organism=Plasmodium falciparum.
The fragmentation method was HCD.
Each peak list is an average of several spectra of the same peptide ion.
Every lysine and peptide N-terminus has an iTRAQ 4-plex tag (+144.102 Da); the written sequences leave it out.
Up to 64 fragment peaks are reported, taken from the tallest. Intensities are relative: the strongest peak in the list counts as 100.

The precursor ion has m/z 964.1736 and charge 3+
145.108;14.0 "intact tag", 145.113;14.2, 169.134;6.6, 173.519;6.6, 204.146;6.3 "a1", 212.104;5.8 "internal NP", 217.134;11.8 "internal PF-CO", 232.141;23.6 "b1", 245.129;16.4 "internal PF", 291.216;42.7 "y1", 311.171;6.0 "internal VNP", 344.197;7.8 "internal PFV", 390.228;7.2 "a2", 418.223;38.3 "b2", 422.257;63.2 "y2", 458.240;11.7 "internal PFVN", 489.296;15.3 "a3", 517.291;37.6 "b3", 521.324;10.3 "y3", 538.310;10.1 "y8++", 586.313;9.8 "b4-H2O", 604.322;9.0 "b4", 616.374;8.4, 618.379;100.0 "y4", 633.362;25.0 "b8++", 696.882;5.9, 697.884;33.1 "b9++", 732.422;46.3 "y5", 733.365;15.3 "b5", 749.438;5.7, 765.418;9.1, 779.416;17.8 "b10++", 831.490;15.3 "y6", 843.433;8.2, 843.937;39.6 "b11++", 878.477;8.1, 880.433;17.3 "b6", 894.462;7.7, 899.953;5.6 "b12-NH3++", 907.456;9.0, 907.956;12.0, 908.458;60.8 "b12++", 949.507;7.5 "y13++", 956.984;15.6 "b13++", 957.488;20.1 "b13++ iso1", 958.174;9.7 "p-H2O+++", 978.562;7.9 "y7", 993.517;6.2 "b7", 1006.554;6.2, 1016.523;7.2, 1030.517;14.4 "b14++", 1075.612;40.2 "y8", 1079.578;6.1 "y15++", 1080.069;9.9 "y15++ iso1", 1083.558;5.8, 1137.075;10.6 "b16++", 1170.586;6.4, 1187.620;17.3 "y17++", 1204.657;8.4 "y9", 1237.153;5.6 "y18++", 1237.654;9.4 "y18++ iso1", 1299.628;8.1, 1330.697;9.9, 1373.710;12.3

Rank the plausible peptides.
SWVSEFLKEYEEPFVNPVMK
Probability correct: 99%

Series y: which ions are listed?
y1, y2, y3, y4, y5, y6, y7, y8, y9, y13, y15, y17 and y18.

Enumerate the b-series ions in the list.
b1, b2, b3, b4, b5, b6, b7, b8, b9, b10, b11, b12, b13, b14 and b16.

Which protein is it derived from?
High molecular weight rhoptry protein 3 (RhopH3, Q8I395), residues 103 to 122.